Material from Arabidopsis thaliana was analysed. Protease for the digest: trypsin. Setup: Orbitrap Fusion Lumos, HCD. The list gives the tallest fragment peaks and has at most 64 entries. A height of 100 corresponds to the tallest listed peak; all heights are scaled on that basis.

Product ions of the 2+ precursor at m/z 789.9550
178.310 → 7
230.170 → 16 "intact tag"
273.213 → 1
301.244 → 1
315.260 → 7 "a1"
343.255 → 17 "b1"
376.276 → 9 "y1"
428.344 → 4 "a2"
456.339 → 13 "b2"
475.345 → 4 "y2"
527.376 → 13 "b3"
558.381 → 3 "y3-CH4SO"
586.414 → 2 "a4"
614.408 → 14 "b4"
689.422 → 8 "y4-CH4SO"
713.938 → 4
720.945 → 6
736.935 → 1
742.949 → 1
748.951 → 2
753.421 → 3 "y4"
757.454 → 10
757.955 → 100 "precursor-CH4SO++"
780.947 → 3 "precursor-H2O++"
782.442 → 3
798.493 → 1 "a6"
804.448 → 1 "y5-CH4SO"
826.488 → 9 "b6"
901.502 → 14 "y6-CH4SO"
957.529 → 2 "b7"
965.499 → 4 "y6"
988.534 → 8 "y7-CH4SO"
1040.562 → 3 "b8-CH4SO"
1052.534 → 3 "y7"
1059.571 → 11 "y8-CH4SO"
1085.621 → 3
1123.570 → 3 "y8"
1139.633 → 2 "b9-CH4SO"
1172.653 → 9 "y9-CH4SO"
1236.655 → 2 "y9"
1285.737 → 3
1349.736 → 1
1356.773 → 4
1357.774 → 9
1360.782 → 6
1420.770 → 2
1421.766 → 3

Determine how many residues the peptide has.
The peptide has 10 residues.

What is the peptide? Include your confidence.
[TMT6plex]-LIASPDMM[Oxidation]VK[TMT6plex] (prob. 95%)

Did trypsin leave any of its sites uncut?
None were missed.

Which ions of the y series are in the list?
y1, y2, y4, y6, y7, y8 and y9.

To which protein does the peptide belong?
Large ribosomal subunit protein uL1c (RPL1, Q9LY66), residues 222 to 231; it is shared, with other genes numbering 3.